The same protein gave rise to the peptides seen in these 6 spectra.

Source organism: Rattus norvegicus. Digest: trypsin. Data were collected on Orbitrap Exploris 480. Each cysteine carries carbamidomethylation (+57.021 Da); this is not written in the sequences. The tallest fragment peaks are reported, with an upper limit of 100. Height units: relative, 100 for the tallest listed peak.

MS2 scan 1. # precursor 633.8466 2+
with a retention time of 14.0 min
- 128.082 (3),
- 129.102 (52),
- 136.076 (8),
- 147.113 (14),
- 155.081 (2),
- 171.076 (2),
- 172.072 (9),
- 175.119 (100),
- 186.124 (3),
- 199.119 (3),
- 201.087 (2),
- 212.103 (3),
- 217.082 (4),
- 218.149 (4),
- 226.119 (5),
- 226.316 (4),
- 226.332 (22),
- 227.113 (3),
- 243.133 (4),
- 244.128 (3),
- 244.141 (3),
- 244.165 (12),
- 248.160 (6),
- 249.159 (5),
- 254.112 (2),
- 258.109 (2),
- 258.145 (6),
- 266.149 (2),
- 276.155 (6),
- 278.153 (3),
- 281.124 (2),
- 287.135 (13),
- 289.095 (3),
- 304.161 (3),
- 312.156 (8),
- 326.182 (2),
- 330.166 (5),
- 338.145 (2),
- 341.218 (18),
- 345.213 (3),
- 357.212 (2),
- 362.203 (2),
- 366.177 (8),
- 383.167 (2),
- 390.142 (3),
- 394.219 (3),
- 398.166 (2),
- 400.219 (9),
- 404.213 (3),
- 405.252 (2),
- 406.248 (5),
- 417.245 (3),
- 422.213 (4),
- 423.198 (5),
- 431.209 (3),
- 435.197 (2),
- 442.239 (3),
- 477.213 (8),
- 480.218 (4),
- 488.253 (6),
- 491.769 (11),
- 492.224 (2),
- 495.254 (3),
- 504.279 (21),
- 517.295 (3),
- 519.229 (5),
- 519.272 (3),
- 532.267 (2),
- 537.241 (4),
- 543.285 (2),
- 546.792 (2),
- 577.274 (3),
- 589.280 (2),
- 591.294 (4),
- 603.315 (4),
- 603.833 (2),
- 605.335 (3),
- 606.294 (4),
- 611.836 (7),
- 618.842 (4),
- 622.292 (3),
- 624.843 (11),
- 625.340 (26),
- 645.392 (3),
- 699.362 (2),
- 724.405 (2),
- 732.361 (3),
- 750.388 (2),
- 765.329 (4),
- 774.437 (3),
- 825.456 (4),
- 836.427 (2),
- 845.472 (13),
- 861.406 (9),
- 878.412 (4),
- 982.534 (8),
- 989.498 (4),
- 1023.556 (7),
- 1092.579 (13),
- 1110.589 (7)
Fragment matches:
y1: 147.113
y2: 276.155
y3: 404.213
y4: 517.295
y5: 645.392
y6: 774.437
y7: 845.472
y8: 982.534
y8++: 491.769
y10++: 605.335
b2: 172.072
b4: 422.213
b6: 622.292
b7: 750.388
y1-H2O: 129.102
y2-H2O: 258.145
a4: 394.219
prec-H2O++: 624.843
Top hit: GNIHAEKIQEK
Certainty: 99%

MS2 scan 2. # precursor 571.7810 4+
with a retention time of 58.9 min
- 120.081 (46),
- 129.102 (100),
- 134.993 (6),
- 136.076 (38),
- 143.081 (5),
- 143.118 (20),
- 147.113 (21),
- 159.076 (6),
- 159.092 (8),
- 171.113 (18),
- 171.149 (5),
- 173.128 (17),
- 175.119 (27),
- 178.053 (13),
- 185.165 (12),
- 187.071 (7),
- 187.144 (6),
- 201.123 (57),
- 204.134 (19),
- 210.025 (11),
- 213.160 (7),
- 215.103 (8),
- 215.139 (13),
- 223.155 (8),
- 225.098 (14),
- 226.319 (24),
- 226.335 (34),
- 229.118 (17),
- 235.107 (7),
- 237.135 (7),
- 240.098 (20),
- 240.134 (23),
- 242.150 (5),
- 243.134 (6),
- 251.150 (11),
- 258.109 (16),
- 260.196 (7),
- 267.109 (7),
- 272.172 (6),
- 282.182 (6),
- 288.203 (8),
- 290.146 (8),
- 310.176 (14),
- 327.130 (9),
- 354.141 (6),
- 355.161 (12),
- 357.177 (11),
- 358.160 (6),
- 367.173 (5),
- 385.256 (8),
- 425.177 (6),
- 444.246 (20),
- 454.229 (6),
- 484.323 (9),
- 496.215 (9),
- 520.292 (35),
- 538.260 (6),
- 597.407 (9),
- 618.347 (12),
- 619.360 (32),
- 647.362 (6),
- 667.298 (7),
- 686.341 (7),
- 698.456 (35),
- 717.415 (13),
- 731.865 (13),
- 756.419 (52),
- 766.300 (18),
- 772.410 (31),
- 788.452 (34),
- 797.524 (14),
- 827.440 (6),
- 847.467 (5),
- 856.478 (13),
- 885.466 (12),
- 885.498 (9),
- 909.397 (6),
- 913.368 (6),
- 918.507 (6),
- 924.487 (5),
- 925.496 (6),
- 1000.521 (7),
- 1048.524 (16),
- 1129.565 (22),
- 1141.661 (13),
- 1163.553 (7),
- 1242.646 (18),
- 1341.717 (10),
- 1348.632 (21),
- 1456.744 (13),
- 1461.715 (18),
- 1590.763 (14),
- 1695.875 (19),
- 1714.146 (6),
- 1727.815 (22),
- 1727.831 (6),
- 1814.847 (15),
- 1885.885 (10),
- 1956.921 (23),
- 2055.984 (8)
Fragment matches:
y1: 175.119
y2: 288.203
y4: 520.292
y5: 619.360
y6: 756.419
y7: 885.466
y8: 1048.524
y9: 1163.553
y11: 1348.632
y12: 1461.715
y13: 1590.763
y14: 1727.815
y15: 1814.847
y16: 1885.885
y17: 1956.921
y18: 2055.984
b2: 229.118
b3-H2O: 310.176
a2: 201.123
internal-VAA: 242.150
internal-SHE: 354.141
internal-AASH: 367.173
internal-ASHE: 425.177
Imm-Y: 136.076
Top hit: EVVAASHELGQDYEHVTMLR
Certainty: 99%

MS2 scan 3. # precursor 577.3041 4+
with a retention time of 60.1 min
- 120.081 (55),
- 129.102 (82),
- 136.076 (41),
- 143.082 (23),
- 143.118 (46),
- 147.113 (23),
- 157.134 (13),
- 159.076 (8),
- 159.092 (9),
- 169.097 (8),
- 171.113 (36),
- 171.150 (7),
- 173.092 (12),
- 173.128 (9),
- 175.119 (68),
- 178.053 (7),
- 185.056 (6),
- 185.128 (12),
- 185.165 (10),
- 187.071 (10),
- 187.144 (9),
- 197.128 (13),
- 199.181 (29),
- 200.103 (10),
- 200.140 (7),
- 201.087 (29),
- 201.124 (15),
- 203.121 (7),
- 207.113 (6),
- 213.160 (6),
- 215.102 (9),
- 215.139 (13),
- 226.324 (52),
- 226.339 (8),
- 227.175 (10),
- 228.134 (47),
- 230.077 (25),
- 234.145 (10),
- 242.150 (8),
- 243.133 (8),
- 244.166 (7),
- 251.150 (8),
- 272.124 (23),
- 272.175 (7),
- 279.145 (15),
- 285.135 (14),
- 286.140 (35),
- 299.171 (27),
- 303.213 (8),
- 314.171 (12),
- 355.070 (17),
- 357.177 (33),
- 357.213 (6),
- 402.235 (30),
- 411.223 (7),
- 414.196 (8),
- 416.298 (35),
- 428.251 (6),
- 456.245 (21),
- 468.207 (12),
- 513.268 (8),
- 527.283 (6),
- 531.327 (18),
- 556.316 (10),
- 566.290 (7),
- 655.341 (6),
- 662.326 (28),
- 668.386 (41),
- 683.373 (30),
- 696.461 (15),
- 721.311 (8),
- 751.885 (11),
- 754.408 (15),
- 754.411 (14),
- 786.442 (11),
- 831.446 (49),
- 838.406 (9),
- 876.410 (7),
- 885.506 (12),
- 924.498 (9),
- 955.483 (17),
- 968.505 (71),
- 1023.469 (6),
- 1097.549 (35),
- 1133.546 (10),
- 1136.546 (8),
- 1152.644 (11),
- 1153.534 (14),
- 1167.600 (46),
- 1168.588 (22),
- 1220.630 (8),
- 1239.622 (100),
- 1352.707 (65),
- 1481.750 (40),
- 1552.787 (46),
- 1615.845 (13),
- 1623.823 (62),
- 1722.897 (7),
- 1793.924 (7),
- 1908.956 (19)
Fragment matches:
y1: 175.119
y2: 303.213
y3: 416.298
y4: 531.327
y5: 668.386
y6: 831.446
y7: 968.505
y8: 1097.549
y9: 1168.588
y10: 1239.622
y11: 1352.707
y12: 1481.750
y13: 1552.787
y14: 1623.823
y15: 1722.897
y16: 1793.924
y17: 1908.956
b2: 228.134
b3: 299.171
b5: 513.268
b7: 683.373
b8: 754.408
b6-H2O: 566.290
a2: 200.140
internal-AA: 143.082
internal-AV-CO: 143.118
internal-LA-CO: 157.134
internal-DA-CO: 159.076
internal-AV: 171.113
internal-AE-CO: 173.092
internal-LA: 185.128
internal-DA: 187.071
internal-QA: 200.103
internal-AE: 201.087
internal-VD: 215.102
internal-EL-CO: 215.139
internal-AVA: 242.150
internal-EL: 243.133
internal-AAE: 272.124
internal-AVD: 286.140
internal-AEL: 314.171
internal-AVDA: 357.177
internal-DIK: 357.213
internal-QAVD: 414.196
Imm-Y: 136.076
Top hit: VQAVDAVAAELAAEHYHDIKR
Certainty: 99%

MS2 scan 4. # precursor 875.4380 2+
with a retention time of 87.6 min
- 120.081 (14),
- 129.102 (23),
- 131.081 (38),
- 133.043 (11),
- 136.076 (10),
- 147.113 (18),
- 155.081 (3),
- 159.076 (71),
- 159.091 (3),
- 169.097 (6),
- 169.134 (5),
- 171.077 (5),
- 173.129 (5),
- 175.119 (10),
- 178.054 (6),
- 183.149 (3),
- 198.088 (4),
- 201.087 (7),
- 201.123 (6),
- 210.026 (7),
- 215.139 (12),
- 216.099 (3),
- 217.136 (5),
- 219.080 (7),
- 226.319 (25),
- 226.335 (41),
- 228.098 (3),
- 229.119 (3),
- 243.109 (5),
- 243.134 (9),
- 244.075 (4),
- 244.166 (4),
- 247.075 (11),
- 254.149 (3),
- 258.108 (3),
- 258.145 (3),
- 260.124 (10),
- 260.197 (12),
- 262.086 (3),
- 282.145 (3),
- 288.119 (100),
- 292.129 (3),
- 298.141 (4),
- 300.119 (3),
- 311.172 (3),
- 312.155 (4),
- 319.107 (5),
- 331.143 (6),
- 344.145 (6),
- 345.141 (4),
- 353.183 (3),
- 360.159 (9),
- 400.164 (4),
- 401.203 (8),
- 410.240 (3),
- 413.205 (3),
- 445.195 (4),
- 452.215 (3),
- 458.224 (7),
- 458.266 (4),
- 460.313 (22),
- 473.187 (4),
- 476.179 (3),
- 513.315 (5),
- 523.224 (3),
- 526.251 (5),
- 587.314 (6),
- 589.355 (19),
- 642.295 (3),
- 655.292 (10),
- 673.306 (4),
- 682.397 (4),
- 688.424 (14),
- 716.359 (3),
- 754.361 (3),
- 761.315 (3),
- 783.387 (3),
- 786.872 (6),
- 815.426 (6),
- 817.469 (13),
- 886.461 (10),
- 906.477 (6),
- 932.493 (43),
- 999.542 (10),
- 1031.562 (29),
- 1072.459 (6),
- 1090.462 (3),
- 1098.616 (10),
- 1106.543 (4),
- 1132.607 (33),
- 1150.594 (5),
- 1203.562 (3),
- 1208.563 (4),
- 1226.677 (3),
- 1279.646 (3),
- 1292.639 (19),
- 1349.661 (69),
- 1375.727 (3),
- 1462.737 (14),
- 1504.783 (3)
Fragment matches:
y1: 147.113
y2: 260.197
y4: 460.313
y5: 589.355
y6: 688.424
y7: 817.469
y8: 932.493
y9: 1031.562
y10: 1132.607
y11: 1292.639
y12: 1349.661
y13: 1462.737
b2: 159.076
b3: 288.119
b4: 401.203
b5: 458.224
y1-H2O: 129.102
a2: 131.081
a3: 260.124
internal-TV-CO: 173.129
internal-AE: 201.087
internal-TV: 201.123
internal-EL-CO: 215.139
internal-EV: 229.119
internal-EL: 243.134
internal-CT-H2O: 244.075
internal-CT: 262.086
internal-GCT: 319.107
internal-LGC: 331.143
internal-VDE: 344.145
internal-TVDE: 445.195
internal-DEVE: 473.187
internal-CTVD: 476.179
Imm-C(cam): 133.043
Top hit: SAELGCTVDEVESLIK
Certainty: 90%
Probably mixed in: DMLYQVLAVEEPSVR, charge 2, m/z 874.95; its peaks: y1 175.119, b2 247.075, b3 360.159, b4 523.224, y5 587.314, y6 716.359, y7 815.426, y8 886.461, y9 999.542, y10 1098.616, y11 1226.677

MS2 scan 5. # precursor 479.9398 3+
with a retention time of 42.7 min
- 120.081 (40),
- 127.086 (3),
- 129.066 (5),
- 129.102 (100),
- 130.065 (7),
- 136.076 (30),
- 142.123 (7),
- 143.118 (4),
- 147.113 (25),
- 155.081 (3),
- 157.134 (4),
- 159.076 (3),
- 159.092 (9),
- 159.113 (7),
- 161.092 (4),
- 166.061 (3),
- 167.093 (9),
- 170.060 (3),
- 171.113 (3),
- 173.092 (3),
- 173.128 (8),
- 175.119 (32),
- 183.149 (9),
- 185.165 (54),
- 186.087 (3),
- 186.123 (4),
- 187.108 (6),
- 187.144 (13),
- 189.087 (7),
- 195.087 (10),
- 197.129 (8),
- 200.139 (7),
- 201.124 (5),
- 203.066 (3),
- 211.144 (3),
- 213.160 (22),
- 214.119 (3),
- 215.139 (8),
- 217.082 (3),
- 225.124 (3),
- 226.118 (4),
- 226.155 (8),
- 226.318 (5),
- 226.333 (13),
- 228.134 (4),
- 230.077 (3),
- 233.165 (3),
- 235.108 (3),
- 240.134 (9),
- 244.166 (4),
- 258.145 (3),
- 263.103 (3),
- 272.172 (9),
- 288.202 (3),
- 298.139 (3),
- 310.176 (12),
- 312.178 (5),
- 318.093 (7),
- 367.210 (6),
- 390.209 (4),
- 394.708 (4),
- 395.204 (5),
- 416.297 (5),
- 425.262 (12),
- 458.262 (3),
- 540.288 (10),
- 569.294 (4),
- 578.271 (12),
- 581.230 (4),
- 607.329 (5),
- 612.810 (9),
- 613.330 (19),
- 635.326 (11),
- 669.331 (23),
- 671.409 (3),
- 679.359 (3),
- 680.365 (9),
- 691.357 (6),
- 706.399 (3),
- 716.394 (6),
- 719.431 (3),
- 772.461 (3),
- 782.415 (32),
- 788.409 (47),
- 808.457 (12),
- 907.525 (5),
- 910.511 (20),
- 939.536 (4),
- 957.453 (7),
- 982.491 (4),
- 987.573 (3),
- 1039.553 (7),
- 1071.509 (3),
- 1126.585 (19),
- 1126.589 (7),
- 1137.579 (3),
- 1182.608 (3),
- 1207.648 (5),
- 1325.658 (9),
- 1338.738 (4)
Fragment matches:
y1: 175.119
y2: 312.178
y3: 425.262
y4: 540.288
y5: 669.331
y6: 782.415
y7: 910.511
y8: 1039.553
y9: 1126.585
y10++: 613.330
y11: 1338.738
b2: 213.160
y10-H2O: 1207.648
a2: 185.165
internal-SEKL: 458.262
Top hit: VLVSEKLEDLHR
Certainty: 99%
Probably mixed in: VNVHGGAVSLGHPIGMSGAR, charge 4, m/z 479.75; its peaks: b2 214.119, y4 390.209, y6 578.271, b7 635.326, y7 691.357, y8 788.409, y10 982.491, y12 1182.608

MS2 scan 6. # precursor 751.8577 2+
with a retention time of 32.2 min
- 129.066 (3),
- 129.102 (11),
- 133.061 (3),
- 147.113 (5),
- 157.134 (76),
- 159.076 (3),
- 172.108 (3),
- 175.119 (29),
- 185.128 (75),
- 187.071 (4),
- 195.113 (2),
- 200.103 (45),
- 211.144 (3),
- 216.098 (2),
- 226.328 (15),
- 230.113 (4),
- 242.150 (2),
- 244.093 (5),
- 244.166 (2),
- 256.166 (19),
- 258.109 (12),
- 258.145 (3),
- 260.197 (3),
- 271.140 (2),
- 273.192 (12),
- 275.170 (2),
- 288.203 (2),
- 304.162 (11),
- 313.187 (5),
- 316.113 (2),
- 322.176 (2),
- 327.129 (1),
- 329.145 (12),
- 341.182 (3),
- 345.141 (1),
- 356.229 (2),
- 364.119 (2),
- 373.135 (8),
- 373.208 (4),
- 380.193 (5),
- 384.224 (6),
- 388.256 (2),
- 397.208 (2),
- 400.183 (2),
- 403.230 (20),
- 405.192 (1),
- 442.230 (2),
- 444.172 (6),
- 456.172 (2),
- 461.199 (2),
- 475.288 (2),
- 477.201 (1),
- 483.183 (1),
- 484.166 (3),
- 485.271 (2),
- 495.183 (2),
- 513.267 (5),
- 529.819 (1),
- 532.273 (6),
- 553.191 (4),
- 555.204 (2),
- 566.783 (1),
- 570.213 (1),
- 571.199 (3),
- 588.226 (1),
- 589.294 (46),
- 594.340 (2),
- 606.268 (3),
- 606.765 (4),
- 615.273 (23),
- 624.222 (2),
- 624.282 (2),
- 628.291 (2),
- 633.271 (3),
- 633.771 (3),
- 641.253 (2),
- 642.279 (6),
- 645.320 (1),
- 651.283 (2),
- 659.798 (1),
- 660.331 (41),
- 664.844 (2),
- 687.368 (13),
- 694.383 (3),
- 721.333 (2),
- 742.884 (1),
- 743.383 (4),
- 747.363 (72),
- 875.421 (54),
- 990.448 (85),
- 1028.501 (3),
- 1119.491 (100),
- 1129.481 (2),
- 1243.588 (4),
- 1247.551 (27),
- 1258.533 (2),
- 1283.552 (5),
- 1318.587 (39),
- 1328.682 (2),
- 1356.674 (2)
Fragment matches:
y1: 175.119
y2: 304.162
y3: 403.230
y4: 532.273
y5: 589.294
y6: 660.331
y7: 747.363
y8: 875.421
y9: 990.448
y10: 1119.491
y11: 1247.551
y11++: 624.282
y12: 1318.587
y12++: 659.798
b2: 185.128
b3: 256.166
b4: 384.224
b5: 513.267
b6: 628.291
y11-H2O++: 615.273
y12-NH3++: 651.283
a2: 157.134
a4: 356.229
a5: 485.271
internal-AG: 129.066
internal-SA: 159.076
internal-AQ-CO: 172.108
internal-AQ: 200.103
internal-QS: 216.098
internal-QE-CO: 230.113
internal-DQ: 244.093
internal-QE: 258.109
internal-LAQ: 313.187
internal-AQE: 329.145
internal-SAGE: 345.141
internal-QED: 373.135
internal-LAQE: 442.230
internal-AQED: 444.172
Top hit: ALAQEDQSAGEVER
Certainty: 99%
Probably mixed in: DAEEAKRVESQLK, charge 2, m/z 751.89; its peaks: y1 147.113, b2 187.071, y2 260.197, b3 316.113, y3 388.256, y4 475.288, b9 1028.501, b11 1243.588, b12 1356.674

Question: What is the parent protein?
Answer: Spectrin beta chain, non-erythrocytic 2 (Sptbn2, Q9QWN8).